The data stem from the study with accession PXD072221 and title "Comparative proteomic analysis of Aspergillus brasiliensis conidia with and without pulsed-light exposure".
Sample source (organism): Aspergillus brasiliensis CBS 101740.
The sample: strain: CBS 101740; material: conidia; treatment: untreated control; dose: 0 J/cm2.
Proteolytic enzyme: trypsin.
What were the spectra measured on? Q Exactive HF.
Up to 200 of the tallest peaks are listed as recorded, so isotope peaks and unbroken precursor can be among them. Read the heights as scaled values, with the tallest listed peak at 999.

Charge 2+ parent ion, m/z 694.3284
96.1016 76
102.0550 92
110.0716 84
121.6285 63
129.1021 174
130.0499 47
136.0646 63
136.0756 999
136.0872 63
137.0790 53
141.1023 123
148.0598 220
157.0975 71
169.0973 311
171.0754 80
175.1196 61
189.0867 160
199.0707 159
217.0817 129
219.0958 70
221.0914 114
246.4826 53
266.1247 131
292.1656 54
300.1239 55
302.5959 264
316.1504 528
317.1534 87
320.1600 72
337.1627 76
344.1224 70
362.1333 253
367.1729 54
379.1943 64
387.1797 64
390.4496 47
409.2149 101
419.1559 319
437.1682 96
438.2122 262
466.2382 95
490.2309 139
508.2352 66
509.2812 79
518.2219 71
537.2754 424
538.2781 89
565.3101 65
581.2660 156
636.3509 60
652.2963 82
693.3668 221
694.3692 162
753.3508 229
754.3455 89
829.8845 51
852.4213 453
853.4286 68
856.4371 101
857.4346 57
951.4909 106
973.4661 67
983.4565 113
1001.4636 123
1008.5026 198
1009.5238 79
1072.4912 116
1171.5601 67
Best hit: ESYGVVTAHGAPAE - high
Modified residues: none | Molecular formula: C60H90N16O22 | Theoretical neutral mass: 1386.6416 Da | Share of listed intensity explained: 68% | Cleavages seen: 11 of 13 | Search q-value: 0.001 | Protein: Catalase (ASPBRDRAFT_35995, A0A1L9UYS1)
Fragment annotation: 102.0550 (a1); 110.0716 (imm(H)); 129.1021 (int. GV-CO); 130.0499 (y1-H2O); 136.0756 (imm(Y)); 137.0790 (imm(Y) isotope); 141.1023 (int. AP-CO); 148.0598 (y1); 157.0975 (int. GV); 169.0973 (int. AP); 189.0867 (a2); 199.0707 (b2-H2O); 217.0817 (b2); 219.0958 (y2); 221.0914 (int. YG); 266.1247 (int. AHG); 316.1504 (y3); 317.1534 (y3 isotope); 320.1600 (int. YGV); 337.1627 (int. AHGA); 362.1333 (b3-H2O); 367.1729 (int. TAHG); 387.1797 (y4); 409.2149 (int. VTAH); 419.1559 (b4-H2O); 437.1682 (b4); 518.2219 (b5-H2O); 581.2660 (y6); 652.2963 (y7); 753.3508 (y8); 852.4213 (y9); 853.4286 (y9 isotope); 951.4909 (y10); 973.4661 (a10); 983.4565 (b10-H2O); 1001.4636 (b10); 1008.5026 (y11); 1072.4912 (b11); 1171.5601 (y12)